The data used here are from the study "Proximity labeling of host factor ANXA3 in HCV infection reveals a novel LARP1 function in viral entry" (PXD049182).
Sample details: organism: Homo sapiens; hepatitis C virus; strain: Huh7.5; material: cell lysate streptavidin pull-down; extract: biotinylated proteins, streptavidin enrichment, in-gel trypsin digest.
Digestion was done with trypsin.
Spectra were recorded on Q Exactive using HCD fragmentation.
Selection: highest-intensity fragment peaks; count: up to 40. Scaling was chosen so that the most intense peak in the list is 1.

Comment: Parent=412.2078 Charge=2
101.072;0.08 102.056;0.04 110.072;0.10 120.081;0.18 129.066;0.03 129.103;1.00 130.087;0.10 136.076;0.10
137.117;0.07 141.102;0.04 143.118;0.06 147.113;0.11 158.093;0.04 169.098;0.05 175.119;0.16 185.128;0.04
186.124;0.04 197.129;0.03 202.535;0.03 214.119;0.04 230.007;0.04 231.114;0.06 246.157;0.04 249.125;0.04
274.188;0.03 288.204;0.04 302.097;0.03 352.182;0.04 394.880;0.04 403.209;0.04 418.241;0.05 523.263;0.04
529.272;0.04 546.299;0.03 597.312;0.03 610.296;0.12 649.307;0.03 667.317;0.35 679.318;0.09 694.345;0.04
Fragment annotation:
y1 +R	175.119
y4 +SNF	523.263
y5 +S	610.296
y6 +G	667.317
b2 +[+57.0215]-VG	214.119
y1-NH3	158.093
a1	129.103
a2	186.124
imm F	120.081
Interpretation: [+57.0215]-VGSSNFR
P(correct): 0.85
Close rivals: nothing close
Elemental formula: C34H54N12O12 | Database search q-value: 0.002 | Source protein: Keratin, type II cytoskeletal 8 (KRT8, P05787) | Precursor neutral mass: 822.401 Da | Order not shown by the fragments: S4-F6